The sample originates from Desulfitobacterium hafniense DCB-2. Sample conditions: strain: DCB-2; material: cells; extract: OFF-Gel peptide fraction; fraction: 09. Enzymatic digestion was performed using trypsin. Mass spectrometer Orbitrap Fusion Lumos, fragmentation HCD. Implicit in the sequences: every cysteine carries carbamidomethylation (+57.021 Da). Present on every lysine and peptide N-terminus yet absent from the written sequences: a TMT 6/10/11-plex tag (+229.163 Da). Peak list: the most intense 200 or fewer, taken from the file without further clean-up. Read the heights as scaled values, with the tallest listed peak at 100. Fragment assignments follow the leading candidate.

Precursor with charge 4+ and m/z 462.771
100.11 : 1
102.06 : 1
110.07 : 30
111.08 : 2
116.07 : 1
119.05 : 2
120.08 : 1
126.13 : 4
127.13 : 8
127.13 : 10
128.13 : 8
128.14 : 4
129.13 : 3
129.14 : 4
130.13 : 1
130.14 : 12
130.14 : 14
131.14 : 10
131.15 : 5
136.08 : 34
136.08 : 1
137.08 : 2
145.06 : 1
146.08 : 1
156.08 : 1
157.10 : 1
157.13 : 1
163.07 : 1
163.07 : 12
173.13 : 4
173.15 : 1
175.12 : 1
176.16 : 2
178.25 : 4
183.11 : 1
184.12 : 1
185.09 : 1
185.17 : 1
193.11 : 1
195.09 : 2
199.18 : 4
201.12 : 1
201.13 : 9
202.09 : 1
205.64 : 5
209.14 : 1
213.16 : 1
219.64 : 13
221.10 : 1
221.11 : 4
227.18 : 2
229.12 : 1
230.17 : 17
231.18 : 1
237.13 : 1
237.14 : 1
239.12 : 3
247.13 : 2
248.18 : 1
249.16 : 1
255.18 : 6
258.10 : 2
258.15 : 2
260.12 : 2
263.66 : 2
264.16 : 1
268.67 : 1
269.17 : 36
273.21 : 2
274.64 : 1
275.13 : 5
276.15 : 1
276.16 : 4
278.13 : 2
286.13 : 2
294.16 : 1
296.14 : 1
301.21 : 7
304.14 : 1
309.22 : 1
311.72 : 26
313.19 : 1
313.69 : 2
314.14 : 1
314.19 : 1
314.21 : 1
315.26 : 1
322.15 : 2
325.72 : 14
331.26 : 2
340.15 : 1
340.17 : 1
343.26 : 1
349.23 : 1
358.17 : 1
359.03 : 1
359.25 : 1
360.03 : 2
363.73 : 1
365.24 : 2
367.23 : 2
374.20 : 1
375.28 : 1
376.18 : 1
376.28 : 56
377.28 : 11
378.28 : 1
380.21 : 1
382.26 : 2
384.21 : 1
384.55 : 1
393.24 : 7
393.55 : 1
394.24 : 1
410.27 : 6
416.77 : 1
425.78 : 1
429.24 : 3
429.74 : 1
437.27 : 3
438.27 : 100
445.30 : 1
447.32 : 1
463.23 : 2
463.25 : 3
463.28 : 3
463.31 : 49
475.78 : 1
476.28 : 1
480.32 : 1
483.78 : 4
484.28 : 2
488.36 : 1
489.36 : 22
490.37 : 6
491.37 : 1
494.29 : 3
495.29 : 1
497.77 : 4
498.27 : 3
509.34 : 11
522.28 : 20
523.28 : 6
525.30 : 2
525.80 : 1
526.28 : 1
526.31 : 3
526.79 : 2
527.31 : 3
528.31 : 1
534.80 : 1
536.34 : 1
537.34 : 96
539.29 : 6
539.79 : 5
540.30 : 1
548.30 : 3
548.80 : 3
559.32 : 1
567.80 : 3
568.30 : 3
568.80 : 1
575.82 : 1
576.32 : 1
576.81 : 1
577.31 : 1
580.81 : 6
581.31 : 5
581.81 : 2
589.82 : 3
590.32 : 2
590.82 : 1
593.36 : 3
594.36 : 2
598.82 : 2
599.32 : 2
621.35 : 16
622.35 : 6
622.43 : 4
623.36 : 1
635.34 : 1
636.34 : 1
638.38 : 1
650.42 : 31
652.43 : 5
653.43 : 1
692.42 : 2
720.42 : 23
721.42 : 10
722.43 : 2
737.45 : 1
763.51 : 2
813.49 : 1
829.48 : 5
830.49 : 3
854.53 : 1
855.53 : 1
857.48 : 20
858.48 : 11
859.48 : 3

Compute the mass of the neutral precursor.
M = (m/z − 1.00728) × 4 = 1847.055 Da.

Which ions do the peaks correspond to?
376.28 (y1) | 489.36 (y2) | 652.43 (y3) | 854.53 (y5) | 393.24 (b1) | 522.28 (b2) | 621.35 (b3) | 720.42 (b4) | 857.48 (b5) | 429.24 (b5^2) | 497.77 (b6^2) | 548.30 (b7^2) | 598.82 (b8^2) | 359.25 (y1-NH3) | 539.29 (b7-H2O^2) | 589.82 (b8-H2O^2) | 365.24 (a1) | 494.29 (a2) | 593.36 (a3) | 692.42 (a4) | 829.48 (a5) | 322.15 (int HTT-H2O) | 340.17 (int HTT) | 358.17 (int HHT-H2O) | 374.20 (int VHH) | 376.18 (int HHT) | 102.06 (imm(E)) | 110.07 (imm(H)) | 136.08 (imm(Y)) | 230.17 (cleaved tag) | 126.13 (reporter) | 127.13 (reporter) | 127.13 (reporter) | 128.13 (reporter) | 128.14 (reporter) | 129.13 (reporter) | 129.14 (reporter) | 130.13 (reporter) | 130.14 (reporter) | 130.14 (reporter) | 131.14 (reporter) | 131.15 (reporter) | 111.08 (imm(H)+i) | 137.08 (imm(Y)+i) | 231.18 (cleaved tag+i) | 377.28 (y1+i) | 378.28 (y1+2i) | 394.24 (b1+i) | 429.74 (b5^2+i) | 490.37 (y2+i) | 491.37 (y2+2i) | 495.29 (a2+i) | 498.27 (b6^2+i) | 523.28 (b2+i) | 539.79 (b7-H2O^2+i) | 540.30 (b7-H2O^2+2i) | 548.80 (b7^2+i) | 590.32 (b8-H2O^2+i) | 590.82 (b8-H2O^2+2i) | 594.36 (a3+i) | 599.32 (b8^2+i) | 622.35 (b3+i) | 623.36 (b3+2i) | 653.43 (y3+i) | 721.42 (b4+i) | 722.43 (b4+2i) | 830.49 (a5+i) | 855.53 (y5+i) | 858.48 (b5+i) | 859.48 (b5+2i)

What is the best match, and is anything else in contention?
{"YEVVHHTTYLK": "very high, 99%"}

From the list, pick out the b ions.
b1, b2, b3, b4, b5, b6, b7 and b8.

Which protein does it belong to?
4Fe-4S ferredoxin-type domain-containing protein (Dhaf_4528, B8FWN1), residues 549 to 559.